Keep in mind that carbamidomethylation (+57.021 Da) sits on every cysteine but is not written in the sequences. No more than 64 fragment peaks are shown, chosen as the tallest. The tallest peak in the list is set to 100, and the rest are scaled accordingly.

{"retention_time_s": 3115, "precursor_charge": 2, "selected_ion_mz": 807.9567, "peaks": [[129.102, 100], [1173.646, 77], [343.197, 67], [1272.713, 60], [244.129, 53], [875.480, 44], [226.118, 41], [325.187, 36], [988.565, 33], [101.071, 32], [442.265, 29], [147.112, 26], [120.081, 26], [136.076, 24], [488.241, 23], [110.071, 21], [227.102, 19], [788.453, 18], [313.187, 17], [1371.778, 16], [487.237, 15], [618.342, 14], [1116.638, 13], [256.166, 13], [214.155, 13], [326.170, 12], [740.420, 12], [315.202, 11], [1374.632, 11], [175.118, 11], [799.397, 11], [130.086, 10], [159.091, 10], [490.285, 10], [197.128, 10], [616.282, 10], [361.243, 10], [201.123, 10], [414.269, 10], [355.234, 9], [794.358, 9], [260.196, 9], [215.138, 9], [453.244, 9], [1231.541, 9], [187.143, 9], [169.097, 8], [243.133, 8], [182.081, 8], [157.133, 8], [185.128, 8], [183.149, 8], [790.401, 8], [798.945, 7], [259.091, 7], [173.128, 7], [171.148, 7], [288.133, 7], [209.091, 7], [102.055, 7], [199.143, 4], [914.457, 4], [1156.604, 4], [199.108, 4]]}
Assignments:
147.112,y_1 +K
260.196,y_2 +L
361.243,y_3 +T
490.285,y_4 +E
618.342,y_5 +Q
788.453,y_7 +GL
875.480,y_8 +S
988.565,y_9 +I
1173.646,y_11 +GQ
1272.713,y_12 +V
1371.778,y_13 +V
244.129,b_2 +DK
343.197,b_3 +V
442.265,b_4 +V
129.102,y_1-H2O
130.086,y_1-NH3
226.118,b_2-H2O
227.102,b_2-NH3
325.187,b_3-H2O
326.170,b_3-NH3
315.202,a_3
414.269,a_4
798.945,parent-H2O 2+
171.148,internal VV-CO
173.128,internal IS-CO
187.143,internal TL-CO
197.128,internal TL-H2O
199.143,internal VV
201.123,internal IS
215.138,internal TL
256.166,internal VVG
101.071,imm. Q
102.055,imm. E
Assignment: DKVVGQISGLQETLK
Confidence: 0.99
Chemical formula: C70H123N19O24 | Monoisotopic mass: 1613.8988 Da | Precursor mass error: +0.0 ppm | Protein: Sperm-associated antigen 16 protein (SPAG16, Q8N0X2) | Position in protein: 249-263 | Neutral mass: 1613.899 Da | Residues whose order the peaks leave open: D1-K2, G5-Q6, G9-L10

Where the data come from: Origin (species): Homo sapiens. Sample details: material: ejaculated spermatozoa. Digestion of the proteins employed trypsin. Fragmentation by HCD.